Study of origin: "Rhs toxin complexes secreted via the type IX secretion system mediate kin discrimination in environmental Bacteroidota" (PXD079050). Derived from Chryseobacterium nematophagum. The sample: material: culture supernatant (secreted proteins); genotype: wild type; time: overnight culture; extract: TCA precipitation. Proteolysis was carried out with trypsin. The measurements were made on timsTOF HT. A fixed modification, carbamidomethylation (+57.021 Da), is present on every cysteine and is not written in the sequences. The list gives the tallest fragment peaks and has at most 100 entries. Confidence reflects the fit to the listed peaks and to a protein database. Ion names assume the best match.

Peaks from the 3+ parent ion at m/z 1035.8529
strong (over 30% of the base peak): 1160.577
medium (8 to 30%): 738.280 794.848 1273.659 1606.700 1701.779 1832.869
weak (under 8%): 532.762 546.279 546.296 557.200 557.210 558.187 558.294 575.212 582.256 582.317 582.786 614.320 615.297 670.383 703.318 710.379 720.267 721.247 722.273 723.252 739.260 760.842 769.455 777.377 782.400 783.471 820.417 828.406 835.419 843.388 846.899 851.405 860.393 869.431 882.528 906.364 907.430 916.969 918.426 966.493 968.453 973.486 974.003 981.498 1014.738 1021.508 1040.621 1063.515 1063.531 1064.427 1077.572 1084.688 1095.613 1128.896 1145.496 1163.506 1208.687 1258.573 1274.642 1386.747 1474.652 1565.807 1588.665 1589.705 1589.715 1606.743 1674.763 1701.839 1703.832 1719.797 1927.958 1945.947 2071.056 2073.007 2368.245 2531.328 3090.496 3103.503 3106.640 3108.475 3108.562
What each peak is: 546.296 y5 | 557.200 b5-18 | 558.187 b5-17 | 575.212 b5 | 615.297 internal PPCFI | 720.267 b6-18 | 721.247 b6-17 | 738.280 b6 | 906.364 b8 | 1063.531 y9 | 1064.427 b10 | 1145.496 b11-18 | 1160.577 y10 | 1163.506 b11 | 1258.573 b12-18 | 1273.659 y11 | 1386.747 y12 | 1588.665 b15-18 | 1589.705 b15-17 | 1606.700 b15 | 1701.779 b16-18 | 1719.797 b16 | 1832.869 b17 | 1927.958 b18-18 | 1945.947 b18 | 2368.245 y22 | 2531.328 y23
Best candidate: EAMNEYPASAVIENSLIIPPCFIGENVK - 90%
Modifications: only the fixed ones
Chemical formula: C138H217N33O44S2
Precursor error: +5.5 ppm
Share of listed intensity explained: 65%
Cleavages seen: 11 of 27
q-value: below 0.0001
Protein: Nucleotidyltransferase (D1632_04440, A0A3M7LEE5)
Position in protein: 241-268